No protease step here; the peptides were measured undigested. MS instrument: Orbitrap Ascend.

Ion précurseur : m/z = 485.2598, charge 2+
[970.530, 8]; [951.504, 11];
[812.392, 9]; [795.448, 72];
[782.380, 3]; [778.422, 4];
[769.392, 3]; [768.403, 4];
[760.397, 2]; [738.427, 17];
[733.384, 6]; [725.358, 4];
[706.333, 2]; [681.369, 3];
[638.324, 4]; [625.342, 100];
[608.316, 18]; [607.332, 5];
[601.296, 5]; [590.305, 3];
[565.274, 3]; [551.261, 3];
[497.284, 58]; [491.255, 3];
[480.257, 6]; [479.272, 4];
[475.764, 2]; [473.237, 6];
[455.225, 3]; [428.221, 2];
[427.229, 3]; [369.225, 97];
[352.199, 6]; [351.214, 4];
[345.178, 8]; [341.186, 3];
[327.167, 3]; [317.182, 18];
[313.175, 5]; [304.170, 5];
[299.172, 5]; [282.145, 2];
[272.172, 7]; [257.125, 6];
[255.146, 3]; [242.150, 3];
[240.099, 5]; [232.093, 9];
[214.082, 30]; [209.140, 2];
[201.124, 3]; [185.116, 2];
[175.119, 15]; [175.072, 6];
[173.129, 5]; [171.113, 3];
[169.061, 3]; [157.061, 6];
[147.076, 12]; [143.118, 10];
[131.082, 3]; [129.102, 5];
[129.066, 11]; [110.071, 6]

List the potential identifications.
SSGLQQPPR
Estimated confidence: 99%
Not ruled out: n/a

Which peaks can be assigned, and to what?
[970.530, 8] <n/a>; [951.504, 11] <n/a>;
[812.392, 9] <n/a>; [795.448, 72] <y7>;
[782.380, 3] <n/a>; [778.422, 4] <y7-17>;
[769.392, 3] <n/a>; [768.403, 4] <n/a>;
[760.397, 2] <n/a>; [738.427, 17] <y6>;
[733.384, 6] <n/a>; [725.358, 4] <n/a>;
[706.333, 2] <n/a>; [681.369, 3] <n/a>;
[638.324, 4] <n/a>; [625.342, 100] <y5>;
[608.316, 18] <y5-17>; [607.332, 5] <n/a>;
[601.296, 5] <b6>; [590.305, 3] <n/a>;
[565.274, 3] <n/a>; [551.261, 3] <n/a>;
[497.284, 58] <y4>; [491.255, 3] <n/a>;
[480.257, 6] <y4-17>; [479.272, 4] <y4-18>;
[475.764, 2] <n/a>; [473.237, 6] <b5>;
[455.225, 3] <b5-18>; [428.221, 2] <n/a>;
[427.229, 3] <GLQQ internal>; [369.225, 97] <y3>;
[352.199, 6] <y3-17>; [351.214, 4] <y3-18>;
[345.178, 8] <b4>; [341.186, 3] <n/a>;
[327.167, 3] <b4-18>; [317.182, 18] <a4>;
[313.175, 5] <y5^2+>; [304.170, 5] <n/a>;
[299.172, 5] <GLQ internal>; [282.145, 2] <n/a>;
[272.172, 7] <y2>; [257.125, 6] <QQ internal>;
[255.146, 3] <y2-17>; [242.150, 3] <LQ internal>;
[240.099, 5] <n/a>; [232.093, 9] <b3>;
[214.082, 30] <b3-18>; [209.140, 2] <n/a>;
[201.124, 3] <n/a>; [185.116, 2] <n/a>;
[175.119, 15] <y1>; [175.072, 6] <b2>;
[173.129, 5] <n/a>; [171.113, 3] <GL internal>;
[169.061, 3] <n/a>; [157.061, 6] <b2-18>;
[147.076, 12] <a2>; [143.118, 10] <GL-28 internal>;
[131.082, 3] <n/a>; [129.102, 5] <n/a>;
[129.066, 11] <n/a>; [110.071, 6] <n/a>

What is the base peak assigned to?
The ion y5 accounts for m/z 625.342: the last 5 residues (QQPPR), charge 1+.

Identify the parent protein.
Neuronal PAS domain-containing protein 2 (NPAS2, Q99743), residues 816 to 824.

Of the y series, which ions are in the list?
y1, y2, y3, y4, y5, y6 and y7.

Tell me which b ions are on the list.
b2, b3, b4, b5 and b6.